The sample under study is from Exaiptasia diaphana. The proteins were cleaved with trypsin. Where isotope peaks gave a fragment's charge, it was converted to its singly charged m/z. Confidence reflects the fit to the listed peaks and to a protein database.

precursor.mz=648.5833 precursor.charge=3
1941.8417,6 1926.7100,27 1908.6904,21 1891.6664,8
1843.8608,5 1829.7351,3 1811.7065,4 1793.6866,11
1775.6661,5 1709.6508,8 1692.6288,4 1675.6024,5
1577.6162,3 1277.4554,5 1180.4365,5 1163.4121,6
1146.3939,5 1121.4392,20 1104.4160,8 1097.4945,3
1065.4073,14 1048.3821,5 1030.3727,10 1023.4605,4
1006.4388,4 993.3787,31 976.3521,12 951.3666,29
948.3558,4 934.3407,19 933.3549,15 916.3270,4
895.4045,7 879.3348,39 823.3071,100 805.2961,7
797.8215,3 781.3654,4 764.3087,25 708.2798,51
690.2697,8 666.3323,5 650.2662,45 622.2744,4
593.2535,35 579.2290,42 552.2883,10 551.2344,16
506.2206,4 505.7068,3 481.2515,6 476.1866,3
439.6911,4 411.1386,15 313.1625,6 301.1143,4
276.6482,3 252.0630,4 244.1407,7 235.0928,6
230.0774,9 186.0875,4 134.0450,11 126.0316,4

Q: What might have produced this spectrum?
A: SRS[Phospho]PAANDNQDDSRDTD
Confidence: almost certain

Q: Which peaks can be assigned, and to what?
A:
y1	134.0450
y2	235.0928
y4	506.2206
y5	593.2535
y6	708.2798
y7	823.3071
y8	951.3666
y8 2+	476.1866
y9	1065.4073
y10	1180.4365
b2	244.1407
b3	411.1386
b5	579.2290
b6	650.2662
b7	764.3087
b8	879.3348
b9	993.3787
b10	1121.4392
b14 2+	797.8215
b15	1709.6508
y6-H2O	690.2697
y7-H2O	805.2961
y8-H2O	933.3549
y8-NH3	934.3407
y9-NH3	1048.3821
y10-NH3	1163.4121
y11-NH3	1277.4554
b3-H3PO4	313.1625
b5-H3PO4	481.2515
b6-H3PO4	552.2883
b6-H3PO4 2+	276.6482
b7-H3PO4	666.3323
b8-H3PO4	781.3654
b9-H3PO4	895.4045
b9-NH3	976.3521
b10-H3PO4	1023.4605
b10-NH3	1104.4160
b15-NH3	1692.6288
b16-NH3	1793.6866
a5	551.2344
a6	622.2744
AN internal	186.0875
ND internal	230.0774
AND internal	301.1143

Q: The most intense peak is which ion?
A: The peak at m/z 823.3071 is y7: the last 7 residues (DDSRDTD), charge 1+.

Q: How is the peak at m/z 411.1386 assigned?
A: The ion b3 gives the peak at m/z 411.1386; it corresponds to the first 3 residues (SRS), charge 1+.